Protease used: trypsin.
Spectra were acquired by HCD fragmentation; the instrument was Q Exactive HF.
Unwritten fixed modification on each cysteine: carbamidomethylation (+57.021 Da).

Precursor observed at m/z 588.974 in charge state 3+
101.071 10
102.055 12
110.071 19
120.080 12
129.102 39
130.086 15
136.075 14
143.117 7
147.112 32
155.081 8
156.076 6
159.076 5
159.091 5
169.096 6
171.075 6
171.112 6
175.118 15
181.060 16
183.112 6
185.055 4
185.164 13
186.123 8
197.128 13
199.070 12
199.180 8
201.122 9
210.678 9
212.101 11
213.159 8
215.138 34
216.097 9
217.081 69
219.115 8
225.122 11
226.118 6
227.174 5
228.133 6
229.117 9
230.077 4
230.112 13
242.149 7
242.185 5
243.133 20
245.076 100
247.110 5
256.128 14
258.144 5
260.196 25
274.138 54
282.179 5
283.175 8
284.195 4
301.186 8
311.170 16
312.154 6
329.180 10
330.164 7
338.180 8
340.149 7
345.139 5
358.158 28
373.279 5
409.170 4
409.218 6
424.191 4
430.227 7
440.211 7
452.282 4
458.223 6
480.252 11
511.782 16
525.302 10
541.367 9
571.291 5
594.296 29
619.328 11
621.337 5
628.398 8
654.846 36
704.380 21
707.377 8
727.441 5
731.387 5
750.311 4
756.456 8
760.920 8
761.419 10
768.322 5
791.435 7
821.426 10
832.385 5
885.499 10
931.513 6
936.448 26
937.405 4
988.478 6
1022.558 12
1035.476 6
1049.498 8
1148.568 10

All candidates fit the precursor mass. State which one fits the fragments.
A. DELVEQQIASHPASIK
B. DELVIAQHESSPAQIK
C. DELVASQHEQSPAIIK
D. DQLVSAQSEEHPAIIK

The answer is DELVASQHEQSPAIIK, option C. In terms of matched b and y ions, the counts are 7 for A, 8 for B, 15 for C and 5 for D.

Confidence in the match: 99%
Assigned peaks:
101.071,immonium Q
102.055,immonium E
110.071,immonium H
129.102,y1-H2O
130.086,y1-NH3
147.112,y1
217.081,a2
242.185,y2-H2O
245.076,b2
256.128,SPA internal
258.144,VAS internal
260.196,y2
282.179,PAI internal
284.195,LVA internal
330.164,a3
340.149,b3-H2O
345.139,EQS internal
358.158,b3
373.279,y3
424.191,ASQH internal
511.782,y9²⁺
541.367,y5
619.328,y11²⁺
628.398,y6
654.846,y12²⁺
704.380,y13²⁺
756.456,y7
760.920,y14²⁺
761.419,y14²⁺ iso1
885.499,y8
1022.558,y9